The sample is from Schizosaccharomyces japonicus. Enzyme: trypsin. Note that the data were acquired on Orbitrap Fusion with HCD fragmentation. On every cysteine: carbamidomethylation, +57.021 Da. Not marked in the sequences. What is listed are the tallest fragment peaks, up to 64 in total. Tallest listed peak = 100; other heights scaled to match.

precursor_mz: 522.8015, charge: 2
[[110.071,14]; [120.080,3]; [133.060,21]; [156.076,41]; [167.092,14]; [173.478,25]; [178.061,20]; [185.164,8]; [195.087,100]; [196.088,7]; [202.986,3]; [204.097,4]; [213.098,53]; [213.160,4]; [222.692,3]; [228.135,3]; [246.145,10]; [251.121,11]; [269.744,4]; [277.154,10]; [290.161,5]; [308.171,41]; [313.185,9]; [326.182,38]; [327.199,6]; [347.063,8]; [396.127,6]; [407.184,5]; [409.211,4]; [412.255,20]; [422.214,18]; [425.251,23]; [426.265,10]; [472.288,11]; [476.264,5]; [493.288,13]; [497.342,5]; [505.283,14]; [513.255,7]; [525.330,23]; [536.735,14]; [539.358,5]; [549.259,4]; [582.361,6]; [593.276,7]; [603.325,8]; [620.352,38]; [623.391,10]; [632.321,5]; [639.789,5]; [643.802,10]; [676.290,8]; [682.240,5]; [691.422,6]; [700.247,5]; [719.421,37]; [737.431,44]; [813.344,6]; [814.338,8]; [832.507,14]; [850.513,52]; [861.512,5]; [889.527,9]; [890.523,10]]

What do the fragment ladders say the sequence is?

Neutral mass 1043.588 Da (precursor m/z 522.8015, 2+).

The y series is read from the C-terminus and starts from water plus a proton (19.018):
y1 156.076: +137.058 = H
y2 213.098: +57.022 = G
y3 326.182: +113.084 = L/I
y4 425.251: +99.069 = V
y6 623.391: +198.140 = maybe V + V
y7 737.431: +114.040 = N
y8 850.513: +113.082 = L/I
Between the last y ion and the whole peptide (MH+): 194.08 = a mass that would fit G + H

b series from the N-terminal end, starting value H+ (1.007):
b2 195.087: +194.080 = a mass that would fit G + H
b3 308.171: +113.084 = L/I
b4 422.214: +114.043 = N
b6 620.352: +198.138 = maybe V + V
b7 719.421: +99.069 = V
b8 832.507: +113.086 = L/I
b9 889.527: +57.020 = G
Remaining mass between the last b ion and MH+ - H2O: 137.06 = H

What the steps support is [gap 194.080]LN[gap 198.138]VLGH; they leave the rest open. Mass does not tell L from I, so L stands for either.

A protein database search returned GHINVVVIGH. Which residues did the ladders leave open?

GH accounts for the 194.080 gap (calc. 194.080).
VV accounts for the 198.138 gap (calc. 198.137).
Calculated mass 1043.588 Da; observed 1043.588 Da.

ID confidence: very strong, 99%
Fragment matches:
b2 195.087
y2 213.098
y8 850.513
y7 737.431
y1 156.076
b3 308.171
b6 620.352
y3 326.182
b7 719.421
y4 425.251
internal NVVV 412.255
b4 422.214
b8 832.507
immonium H 110.071
a2 167.092
y6 623.391
b9 isotope 890.523
b9 889.527
internal NVV 313.185
b6-NH3 603.325
internal VI-CO 185.164
a7 691.422
b3-H2O 290.161
internal VI 213.160
internal IN 228.135